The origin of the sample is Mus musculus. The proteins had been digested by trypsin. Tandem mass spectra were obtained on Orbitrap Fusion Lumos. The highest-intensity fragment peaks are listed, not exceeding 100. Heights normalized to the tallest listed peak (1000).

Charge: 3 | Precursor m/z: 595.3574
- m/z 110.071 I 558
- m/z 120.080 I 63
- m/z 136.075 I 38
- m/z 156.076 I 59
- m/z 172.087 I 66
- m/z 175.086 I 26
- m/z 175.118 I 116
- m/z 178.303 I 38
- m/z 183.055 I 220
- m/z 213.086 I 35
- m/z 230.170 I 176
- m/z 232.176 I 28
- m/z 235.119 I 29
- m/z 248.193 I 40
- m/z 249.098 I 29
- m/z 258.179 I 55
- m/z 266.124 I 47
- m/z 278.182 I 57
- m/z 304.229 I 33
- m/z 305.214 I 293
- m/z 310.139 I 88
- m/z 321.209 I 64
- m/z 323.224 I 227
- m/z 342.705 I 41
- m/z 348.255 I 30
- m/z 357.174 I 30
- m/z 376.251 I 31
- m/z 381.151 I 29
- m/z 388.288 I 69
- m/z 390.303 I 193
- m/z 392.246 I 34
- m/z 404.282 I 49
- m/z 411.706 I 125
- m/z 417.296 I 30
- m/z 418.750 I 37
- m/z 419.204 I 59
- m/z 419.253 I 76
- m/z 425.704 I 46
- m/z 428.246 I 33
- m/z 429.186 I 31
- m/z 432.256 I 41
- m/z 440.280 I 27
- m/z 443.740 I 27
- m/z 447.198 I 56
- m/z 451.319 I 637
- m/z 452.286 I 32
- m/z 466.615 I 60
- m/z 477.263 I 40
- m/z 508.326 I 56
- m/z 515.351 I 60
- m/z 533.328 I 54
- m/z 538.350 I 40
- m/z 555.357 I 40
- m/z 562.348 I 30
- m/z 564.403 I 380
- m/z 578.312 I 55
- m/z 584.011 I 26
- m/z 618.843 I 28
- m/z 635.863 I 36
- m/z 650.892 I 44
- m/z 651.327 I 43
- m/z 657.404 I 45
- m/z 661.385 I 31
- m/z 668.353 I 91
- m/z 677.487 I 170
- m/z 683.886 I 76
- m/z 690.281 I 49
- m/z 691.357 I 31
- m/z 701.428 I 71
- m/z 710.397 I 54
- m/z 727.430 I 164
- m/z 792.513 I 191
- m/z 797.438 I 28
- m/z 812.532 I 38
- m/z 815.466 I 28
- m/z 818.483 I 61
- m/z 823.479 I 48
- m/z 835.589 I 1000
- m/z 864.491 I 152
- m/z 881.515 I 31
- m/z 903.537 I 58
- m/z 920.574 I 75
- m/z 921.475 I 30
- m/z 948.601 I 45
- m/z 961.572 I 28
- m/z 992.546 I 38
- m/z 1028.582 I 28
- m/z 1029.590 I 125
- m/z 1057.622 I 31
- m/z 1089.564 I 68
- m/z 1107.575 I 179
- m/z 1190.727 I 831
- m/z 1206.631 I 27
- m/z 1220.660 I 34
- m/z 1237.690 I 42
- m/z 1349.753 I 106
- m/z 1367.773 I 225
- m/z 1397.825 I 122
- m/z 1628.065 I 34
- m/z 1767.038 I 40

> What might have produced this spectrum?
1) [+304.2071]-LPPN[+0.9840]HQDLLK[+304.2071]: 0.95

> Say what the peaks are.
451.319 = y1, 564.403 = y2, 677.487 = y3, 792.513 = y4, 920.574 = y5, 1057.622 = y6, 683.886 = y9++, 515.351 = b2, 727.430 = b4, 864.491 = b5, 992.546 = b6, 1107.575 = b7, 1220.660 = b8, 710.397 = b4-NH3, 1089.564 = b7-H2O, 390.303 = a1, 310.139 = int. PPN[+0.9840], 357.174 = int. QDL, 381.151 = int. N[+0.9840]HQ, 447.198 = int. PPN[+0.9840]H, 690.281 = int. PPN[+0.9840]HQD, 110.071 = immonium H, 305.214 = intact tag

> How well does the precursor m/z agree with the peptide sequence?
Theory gives m/z 595.3569; the error is then +0.8 ppm.